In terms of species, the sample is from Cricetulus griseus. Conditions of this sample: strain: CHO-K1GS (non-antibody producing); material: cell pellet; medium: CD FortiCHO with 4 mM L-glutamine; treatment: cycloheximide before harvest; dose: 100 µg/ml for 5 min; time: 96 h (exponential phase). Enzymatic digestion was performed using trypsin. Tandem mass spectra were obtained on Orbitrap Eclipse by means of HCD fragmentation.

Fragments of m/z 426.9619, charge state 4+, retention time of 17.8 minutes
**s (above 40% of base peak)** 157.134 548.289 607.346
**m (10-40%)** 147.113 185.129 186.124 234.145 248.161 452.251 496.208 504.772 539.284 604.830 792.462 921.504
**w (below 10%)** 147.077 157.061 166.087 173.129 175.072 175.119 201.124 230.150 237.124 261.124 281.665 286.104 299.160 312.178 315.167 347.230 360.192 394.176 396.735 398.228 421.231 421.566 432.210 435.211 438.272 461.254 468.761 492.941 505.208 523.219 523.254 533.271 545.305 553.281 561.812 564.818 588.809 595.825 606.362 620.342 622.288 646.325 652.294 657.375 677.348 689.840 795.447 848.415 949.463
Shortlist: {"KGGDLHSSSLTVEC[Carbamidomethyl]SK": "high"}
Modifications: carbamidomethylation on C14
Theoretical neutral mass: 1703.8148 Da
Matched intensity: 10%
Cleavages seen: 7 of 15
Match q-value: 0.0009
Explained peaks:
- y1, 147.11
- b2, 186.12
- y2, 234.15
- y3, 394.18
- b9++, 435.21
- y4-H2O, 505.21
- y4, 523.22
- b11-H2O++, 533.27
- y5, 622.29